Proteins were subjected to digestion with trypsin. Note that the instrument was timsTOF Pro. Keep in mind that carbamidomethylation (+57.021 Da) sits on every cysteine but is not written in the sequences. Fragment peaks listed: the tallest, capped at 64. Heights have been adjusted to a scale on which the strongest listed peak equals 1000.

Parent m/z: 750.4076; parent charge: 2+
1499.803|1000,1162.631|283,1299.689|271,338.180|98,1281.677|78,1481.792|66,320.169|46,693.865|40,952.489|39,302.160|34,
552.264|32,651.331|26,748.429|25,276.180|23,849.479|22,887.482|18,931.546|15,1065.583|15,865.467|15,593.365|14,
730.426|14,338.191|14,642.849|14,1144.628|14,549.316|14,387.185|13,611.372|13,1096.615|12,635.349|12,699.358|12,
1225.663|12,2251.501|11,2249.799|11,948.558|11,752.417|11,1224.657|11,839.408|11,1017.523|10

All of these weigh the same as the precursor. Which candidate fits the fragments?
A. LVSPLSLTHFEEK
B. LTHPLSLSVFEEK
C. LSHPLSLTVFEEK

C fits best. A count of matched b and y ions gives 4 for A, 6 for B and 14 for C.

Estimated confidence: 0.99
Peaks accounted for: b3-H2O+ 320.169 | b3+ 338.180 | y3-H2O+ 387.185 | y4+ 552.264 | PLSLTV internal 611.372 | b6+ 635.349 | y5+ 651.331 | y12++ 693.865 | b7-H2O+ 730.426 | b7+ 748.429 | b8+ 849.479 | y7+ 865.467 | b9+ 948.558 | y8+ 952.489 | y9+ 1065.583 | y10-H2O+ 1144.628 | y10+ 1162.631 | b11+ 1224.657 | b11+ isotope 1225.663 | y11-H2O+ 1281.677 | y11+ 1299.689 | precursor+ 1499.803